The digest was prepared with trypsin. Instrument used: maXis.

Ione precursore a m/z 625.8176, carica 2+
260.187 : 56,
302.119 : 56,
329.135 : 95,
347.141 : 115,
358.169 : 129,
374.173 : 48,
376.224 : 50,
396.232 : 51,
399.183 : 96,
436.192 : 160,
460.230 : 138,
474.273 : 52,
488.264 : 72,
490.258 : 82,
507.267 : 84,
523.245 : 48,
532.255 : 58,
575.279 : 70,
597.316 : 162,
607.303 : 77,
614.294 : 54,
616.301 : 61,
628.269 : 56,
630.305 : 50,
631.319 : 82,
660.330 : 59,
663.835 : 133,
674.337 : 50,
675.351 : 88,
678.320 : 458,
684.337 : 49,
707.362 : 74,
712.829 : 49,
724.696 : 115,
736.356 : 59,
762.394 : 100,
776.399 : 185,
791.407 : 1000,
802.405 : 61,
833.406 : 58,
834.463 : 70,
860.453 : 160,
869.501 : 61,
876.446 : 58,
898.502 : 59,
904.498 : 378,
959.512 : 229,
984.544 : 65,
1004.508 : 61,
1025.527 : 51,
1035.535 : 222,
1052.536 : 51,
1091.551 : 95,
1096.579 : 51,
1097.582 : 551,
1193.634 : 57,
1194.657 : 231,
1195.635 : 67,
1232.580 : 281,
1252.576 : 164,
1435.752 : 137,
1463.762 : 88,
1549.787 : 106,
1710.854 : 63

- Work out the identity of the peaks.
  436.19 = y3, 678.32 = y5, 791.41 = y6, 904.50 = y7, 1035.54 = y8, 347.14 = b3, 460.23 = b4, 532.26 = y4-NH3, 684.34 = b6-H2O

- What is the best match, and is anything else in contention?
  {"NTMILEIC(+57.02)TR": "very high, 99%"}
Likely also present: VILGAHQEVNLEPHVQEIEVSR, charge 4, m/z 624.84; its peaks: 860.45 = y7, 959.51 = y8, 1096.58 = y9, 1193.63 = y10, 1435.75 = y12